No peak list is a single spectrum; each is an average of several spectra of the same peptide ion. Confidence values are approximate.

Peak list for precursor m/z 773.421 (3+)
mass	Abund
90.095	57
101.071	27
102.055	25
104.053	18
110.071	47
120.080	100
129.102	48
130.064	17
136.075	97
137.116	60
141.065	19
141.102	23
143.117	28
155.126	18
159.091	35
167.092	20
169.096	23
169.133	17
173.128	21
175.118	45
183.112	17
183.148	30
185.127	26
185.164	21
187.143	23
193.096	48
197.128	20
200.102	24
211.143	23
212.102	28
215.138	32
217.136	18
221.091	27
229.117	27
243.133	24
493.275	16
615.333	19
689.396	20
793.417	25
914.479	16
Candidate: AQTFTLVAKDLSDVTLGQFAGK(+8)
Confidence in the match: toss-up
Also possible: nothing close
Annotated peaks:
Q immonium 101.071
F immonium 120.080
y(1)-H2O 137.116
y(1) 155.126
b(2) 200.102
y(6) 615.333

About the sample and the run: The sample material stems from Escherichia coli. Fragmentation type: HCD.